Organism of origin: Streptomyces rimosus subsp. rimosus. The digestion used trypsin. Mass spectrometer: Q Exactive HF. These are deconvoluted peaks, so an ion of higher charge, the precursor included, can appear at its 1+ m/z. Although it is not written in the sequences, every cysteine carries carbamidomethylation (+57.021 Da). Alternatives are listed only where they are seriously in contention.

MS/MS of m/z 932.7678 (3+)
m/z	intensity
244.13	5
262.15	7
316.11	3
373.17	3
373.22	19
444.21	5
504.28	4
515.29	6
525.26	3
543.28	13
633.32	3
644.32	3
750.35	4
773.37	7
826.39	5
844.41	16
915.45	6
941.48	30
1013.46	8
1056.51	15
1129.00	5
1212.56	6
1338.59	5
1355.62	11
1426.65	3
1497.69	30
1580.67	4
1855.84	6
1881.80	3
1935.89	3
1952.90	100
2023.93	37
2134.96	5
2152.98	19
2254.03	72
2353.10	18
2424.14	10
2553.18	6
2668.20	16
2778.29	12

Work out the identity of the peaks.
244.13 [b2] | 316.11 [int DEA] | 373.17 [b3] | 373.22 [y3] | 444.21 [b4] | 515.29 [a5] | 525.26 [b5-H2O] | 543.28 [b5] | 644.32 [b6] | 773.37 [b7] | 826.39 [b8-H2O] | 844.41 [b8] | 941.48 [y8] | 1056.51 [y9] | 1212.56 [b24^2] | 1338.59 [y12-NH3] | 1355.62 [y12] | 1426.65 [y13] | 1497.69 [y14] | 1855.84 [b19] | 1935.89 [y19-NH3] | 1952.90 [y19] | 2023.93 [b21] | 2134.96 [y21-H2O] | 2152.98 [y21] | 2254.03 [y22] | 2353.10 [y23] | 2424.14 [y24] | 2553.18 [y25] | 2668.20 [y26]

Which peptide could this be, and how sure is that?
KDEAVTEAPAATDAAPSDDAPREDTPR [99%]

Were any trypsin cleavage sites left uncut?
The missed-cleavage count is 2, with no cut after K1 and R22.

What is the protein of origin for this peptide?
Tetratricopeptide repeat protein (SRIMR7_32180, A0ABY3Z947), residues 667 to 693.